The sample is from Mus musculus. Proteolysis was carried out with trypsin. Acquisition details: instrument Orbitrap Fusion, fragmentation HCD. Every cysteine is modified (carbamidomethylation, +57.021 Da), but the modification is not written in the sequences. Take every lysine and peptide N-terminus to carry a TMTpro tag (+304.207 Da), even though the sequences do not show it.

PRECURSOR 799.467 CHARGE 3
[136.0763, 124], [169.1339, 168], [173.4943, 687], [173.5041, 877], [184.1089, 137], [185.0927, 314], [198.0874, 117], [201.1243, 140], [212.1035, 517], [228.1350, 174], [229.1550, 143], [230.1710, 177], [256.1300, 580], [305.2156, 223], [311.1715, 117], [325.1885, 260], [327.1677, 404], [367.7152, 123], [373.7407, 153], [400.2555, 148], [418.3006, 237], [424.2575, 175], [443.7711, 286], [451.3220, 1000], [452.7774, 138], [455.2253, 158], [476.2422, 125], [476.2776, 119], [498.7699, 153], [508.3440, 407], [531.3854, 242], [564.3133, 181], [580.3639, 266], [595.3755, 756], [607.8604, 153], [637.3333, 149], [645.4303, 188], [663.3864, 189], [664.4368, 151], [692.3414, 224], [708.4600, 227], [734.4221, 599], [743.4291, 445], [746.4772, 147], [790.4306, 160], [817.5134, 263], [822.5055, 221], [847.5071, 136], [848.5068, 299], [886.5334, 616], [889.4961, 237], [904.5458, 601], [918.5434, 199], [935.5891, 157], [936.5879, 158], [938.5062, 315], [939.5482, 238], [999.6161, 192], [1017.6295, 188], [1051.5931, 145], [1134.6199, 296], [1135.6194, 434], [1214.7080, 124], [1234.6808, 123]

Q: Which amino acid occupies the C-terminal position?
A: Lysine [K].

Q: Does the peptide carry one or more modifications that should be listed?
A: No.

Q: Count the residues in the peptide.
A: Its length is 16 residues.

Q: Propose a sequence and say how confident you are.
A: IINTASIQSLICNNVK
Match confidence: 0.99

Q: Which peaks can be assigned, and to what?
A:
m/z 451.32: y1
m/z 664.44: y3
m/z 938.51: y5
m/z 1051.59: y6
m/z 418.30: b1
m/z 531.39: b2
m/z 645.43: b3
m/z 746.48: b4
m/z 817.51: b5
m/z 904.55: b6
m/z 1017.63: b7
m/z 1234.68: y8-NH3
m/z 886.53: b6-H2O
m/z 999.62: b7-H2O
m/z 1214.71: b9-H2O
m/z 305.22: whole tag
Likely co-fragmented peptide: CVVALATDPNILNLSGK, charge 3, m/z 798.46; its peaks: y2 508.34, b2 564.31, y3 595.38, b3 663.39, y4 708.46, b4 734.42, y5 822.51, b5 847.51, b6 918.54, y6 935.59, b8 1134.62